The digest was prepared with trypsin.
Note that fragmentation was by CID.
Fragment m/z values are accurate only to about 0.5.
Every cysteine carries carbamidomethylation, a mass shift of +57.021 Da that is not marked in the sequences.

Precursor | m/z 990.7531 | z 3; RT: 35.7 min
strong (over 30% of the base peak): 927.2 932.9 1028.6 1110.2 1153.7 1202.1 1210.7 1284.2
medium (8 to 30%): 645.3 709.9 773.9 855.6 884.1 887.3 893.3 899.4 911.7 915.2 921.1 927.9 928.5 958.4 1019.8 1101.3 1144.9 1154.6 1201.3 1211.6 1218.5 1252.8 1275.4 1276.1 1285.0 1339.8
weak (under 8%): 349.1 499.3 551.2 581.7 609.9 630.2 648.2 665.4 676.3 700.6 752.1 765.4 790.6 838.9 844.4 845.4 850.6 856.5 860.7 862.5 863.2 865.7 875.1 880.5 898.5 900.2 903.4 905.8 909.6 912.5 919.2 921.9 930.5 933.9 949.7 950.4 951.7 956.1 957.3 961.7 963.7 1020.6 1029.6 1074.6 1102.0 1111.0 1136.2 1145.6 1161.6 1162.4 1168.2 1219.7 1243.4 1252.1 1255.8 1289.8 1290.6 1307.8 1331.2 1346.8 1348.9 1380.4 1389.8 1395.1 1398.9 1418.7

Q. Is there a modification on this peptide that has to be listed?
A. Yes; oxidation on M5.

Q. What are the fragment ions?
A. 551.2 is b5; 645.3 is y12++; 648.2 is b6-NH3; 676.3 is y6; 709.9 is y13++; 752.1 is b7; 773.9 is y14++; 855.6 is y15++; 884.1 is y16++; 887.3 is a8; 899.4 is y24+++; 915.2 is b8; 927.9 is y17++; 932.9 is y25+++; 1028.6 is y19++; 1074.6 is y9; 1110.2 is y20++; 1153.7 is y21++; 1161.6 is y10; 1162.4 is y10 13C; 1210.7 is y22++; 1218.5 is y11; 1219.7 is y11 13C; 1243.4 is b12-H2O; 1284.2 is y23++; 1418.7 is y13

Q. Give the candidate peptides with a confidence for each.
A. SSTQM[+15.9949]NSYSDSGYQEAGSFHNSQTVNK (prob. 99%)

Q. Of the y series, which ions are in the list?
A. y6, y9, y10, y11, y12, y13, y14, y15, y16, y17, y19, y20, y21, y22, y23, y24 and y25.

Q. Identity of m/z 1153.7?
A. The peak at m/z 1153.7 belongs to y21++, i.e. the last 21 residues (SYSDSGYQEAGSFHNSQTVNK), charge 2+.

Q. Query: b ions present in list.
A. b5, b7 and b8.